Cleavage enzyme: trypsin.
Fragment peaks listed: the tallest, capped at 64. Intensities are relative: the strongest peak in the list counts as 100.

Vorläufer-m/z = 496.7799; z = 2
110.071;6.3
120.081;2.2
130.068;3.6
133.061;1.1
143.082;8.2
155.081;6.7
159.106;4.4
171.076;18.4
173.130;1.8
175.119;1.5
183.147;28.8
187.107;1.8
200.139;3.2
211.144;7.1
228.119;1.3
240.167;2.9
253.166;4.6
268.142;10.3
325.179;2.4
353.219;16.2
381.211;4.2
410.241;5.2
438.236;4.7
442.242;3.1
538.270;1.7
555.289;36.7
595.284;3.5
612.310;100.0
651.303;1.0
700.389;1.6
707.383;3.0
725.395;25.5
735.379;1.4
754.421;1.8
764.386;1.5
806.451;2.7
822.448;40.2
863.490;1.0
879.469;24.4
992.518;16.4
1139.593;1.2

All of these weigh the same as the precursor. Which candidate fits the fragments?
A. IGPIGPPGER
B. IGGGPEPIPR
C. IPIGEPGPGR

A, sequence IGPIGPPGER. The b and y ion matches total 6 for A, 3 for B and 4 for C.

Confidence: high
Assigned peaks: y6 at 612.310, y8 at 822.448, y5 at 555.289, y7 at 725.395, y9 at 879.469, internal-PI at 211.144, internal-GP at 155.081, y6-17 at 595.284, y7-18 at 707.383, y1 at 175.119